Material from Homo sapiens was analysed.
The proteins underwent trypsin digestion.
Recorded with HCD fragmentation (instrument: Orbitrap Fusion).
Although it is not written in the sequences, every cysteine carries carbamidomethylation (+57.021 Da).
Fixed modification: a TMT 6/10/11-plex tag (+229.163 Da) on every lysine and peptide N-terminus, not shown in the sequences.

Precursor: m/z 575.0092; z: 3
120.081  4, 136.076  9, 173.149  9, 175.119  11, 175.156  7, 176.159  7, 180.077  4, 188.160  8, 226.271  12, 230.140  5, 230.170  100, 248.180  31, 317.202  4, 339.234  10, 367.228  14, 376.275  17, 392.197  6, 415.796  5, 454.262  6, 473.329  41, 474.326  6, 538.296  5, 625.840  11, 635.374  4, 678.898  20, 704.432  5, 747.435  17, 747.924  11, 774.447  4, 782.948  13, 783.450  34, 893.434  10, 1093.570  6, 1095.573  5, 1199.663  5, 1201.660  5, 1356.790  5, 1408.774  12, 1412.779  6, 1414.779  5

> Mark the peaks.
- imm F, 120.081
- imm Y, 136.076
- whole tag, 230.170
- a1, 339.234
- b1, 367.228
- y1, 376.275
- y3^2, 415.796
- b2, 454.262
- y2, 473.329
- y7^2, 678.898
- b5, 893.434
- y7, 1356.790

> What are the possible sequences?
HSYFEKPK
Confidence: near certain, 99%